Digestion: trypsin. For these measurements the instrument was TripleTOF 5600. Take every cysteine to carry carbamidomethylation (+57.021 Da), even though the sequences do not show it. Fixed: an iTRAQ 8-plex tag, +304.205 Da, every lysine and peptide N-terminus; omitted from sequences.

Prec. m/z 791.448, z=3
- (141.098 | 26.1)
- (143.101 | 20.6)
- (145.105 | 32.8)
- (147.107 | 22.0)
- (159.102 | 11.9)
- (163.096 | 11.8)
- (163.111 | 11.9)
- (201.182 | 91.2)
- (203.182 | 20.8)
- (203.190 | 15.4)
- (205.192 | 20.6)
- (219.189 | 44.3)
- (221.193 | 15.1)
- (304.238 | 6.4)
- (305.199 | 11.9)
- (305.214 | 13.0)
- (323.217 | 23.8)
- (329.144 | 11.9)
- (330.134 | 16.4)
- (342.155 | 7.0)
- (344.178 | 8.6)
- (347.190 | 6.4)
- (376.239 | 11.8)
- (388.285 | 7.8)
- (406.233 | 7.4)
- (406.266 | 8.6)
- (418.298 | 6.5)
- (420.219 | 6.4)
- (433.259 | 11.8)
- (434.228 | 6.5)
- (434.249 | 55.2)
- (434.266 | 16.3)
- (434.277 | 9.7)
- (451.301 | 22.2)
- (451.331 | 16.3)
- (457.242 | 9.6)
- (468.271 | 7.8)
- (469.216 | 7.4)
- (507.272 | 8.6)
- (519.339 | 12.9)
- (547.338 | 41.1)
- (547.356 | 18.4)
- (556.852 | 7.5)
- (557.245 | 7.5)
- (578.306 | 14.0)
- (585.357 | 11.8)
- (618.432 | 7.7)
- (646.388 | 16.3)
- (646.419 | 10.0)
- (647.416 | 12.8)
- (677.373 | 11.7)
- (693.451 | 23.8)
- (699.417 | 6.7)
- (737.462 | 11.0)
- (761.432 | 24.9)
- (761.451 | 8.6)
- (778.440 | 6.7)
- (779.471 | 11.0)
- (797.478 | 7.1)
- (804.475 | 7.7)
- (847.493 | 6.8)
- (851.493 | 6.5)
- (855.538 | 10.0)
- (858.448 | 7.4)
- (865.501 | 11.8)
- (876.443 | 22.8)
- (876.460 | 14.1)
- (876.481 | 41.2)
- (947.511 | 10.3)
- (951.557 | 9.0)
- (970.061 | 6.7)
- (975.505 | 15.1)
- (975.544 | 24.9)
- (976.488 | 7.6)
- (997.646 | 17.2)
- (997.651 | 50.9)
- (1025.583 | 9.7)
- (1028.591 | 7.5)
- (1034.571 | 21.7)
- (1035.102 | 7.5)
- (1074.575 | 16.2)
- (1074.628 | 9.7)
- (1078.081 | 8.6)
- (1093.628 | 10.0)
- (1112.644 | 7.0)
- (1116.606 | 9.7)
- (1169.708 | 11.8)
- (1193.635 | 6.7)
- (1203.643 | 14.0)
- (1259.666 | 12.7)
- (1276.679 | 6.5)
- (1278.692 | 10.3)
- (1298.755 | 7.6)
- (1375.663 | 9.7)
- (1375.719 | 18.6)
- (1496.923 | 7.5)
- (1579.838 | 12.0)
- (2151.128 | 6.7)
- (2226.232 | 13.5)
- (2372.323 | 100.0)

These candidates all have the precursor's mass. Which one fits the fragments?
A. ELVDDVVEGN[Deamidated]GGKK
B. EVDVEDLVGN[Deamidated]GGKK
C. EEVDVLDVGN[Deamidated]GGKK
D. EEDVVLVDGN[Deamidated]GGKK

Candidate A. Ion matches (b and y): 15 for A, 9 for B, 9 for C and 9 for D.

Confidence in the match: secure
Peak labels: [(305.214, "intact tag"), (406.266, "a1"), (434.249, "b1"), (519.339, "a2"), (547.338, "b2"), (556.852, "y5(2+)"), (585.357, "y6(2+)"), (646.419, "b3"), (699.417, "y8(2+)"), (761.432, "b4"), (858.448, "b5-H2O"), (876.460, "b5"), (970.061, "y13(2+)"), (975.544, "b6"), (997.651, "y4"), (1169.708, "y6"), (1203.643, "b8"), (1298.755, "y7"), (1375.663, "b10")]